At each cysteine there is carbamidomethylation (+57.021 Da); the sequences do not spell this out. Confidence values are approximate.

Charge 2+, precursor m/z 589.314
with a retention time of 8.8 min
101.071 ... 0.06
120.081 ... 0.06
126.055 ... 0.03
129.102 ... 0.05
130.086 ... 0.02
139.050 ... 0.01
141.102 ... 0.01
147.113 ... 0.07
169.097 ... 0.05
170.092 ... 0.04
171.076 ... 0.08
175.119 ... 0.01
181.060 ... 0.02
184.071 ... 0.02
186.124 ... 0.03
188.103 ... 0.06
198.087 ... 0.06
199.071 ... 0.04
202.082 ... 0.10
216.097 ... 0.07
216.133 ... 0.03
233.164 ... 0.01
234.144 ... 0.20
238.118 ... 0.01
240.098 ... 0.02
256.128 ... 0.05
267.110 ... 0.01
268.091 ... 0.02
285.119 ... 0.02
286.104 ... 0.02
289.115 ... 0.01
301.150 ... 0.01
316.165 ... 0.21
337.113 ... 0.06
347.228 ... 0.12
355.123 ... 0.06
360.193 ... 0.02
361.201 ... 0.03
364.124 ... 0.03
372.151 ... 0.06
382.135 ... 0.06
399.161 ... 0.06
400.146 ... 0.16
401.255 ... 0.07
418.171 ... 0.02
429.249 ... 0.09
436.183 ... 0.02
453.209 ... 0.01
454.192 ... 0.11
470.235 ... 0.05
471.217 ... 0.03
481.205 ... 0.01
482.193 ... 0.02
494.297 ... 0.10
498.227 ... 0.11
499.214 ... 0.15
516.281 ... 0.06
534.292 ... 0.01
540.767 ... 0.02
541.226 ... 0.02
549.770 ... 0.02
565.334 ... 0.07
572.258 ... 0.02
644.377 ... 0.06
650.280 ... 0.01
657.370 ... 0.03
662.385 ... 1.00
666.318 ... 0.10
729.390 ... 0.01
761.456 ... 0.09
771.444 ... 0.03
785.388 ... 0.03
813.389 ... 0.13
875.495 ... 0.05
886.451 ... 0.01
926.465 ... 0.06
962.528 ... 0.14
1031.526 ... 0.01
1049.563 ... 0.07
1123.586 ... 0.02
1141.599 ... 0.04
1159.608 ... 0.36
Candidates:
#1 QSSNVPAFLSK: 99%
PTMs: none
Formula: C52H84N14O17
Intensity explained: 70%
Backbone bonds with an ion: 10 of 10
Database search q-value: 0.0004
Interpreted peaks:
- y6, 662.385
- int PAF, 316.165
- y2, 234.144
- b4-NH3, 400.146
- b5-NH3, 499.214
- y9, 962.528
- b8-H2O, 813.389
- y3, 347.228
- b5-H2O, 498.227
- y4, 494.297
- int SN, 202.082
- b7-H2O, 666.318
- y7, 761.456
- y8-H2O²⁺, 429.249
- y1, 147.113
- y5, 565.334
- b2, 216.097
- y10, 1049.563
- a1, 101.071
- y10-H2O²⁺, 516.281
- a2, 188.103
- Imm-F, 120.081
- b2-H2O, 198.087
- b4-H2O, 399.161
- y6-H2O, 644.377
- b9-H2O, 926.465
- int PA, 169.097
- y1-H2O, 129.102
- y8, 875.495
- b2-NH3, 199.071
- y2-H2O, 216.133
- y1-NH3, 130.086
- int SN-H2O, 184.071
- b3-H2O, 285.119
- b3-NH3, 286.104
- int SNV, 301.150
- int SSN, 289.115
- int PA-CO, 141.102

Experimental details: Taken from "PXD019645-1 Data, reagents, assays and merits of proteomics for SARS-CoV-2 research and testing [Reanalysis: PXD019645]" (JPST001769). The digestion used trypsin. The experiment used Orbitrap Fusion Lumos as its mass spectrometer.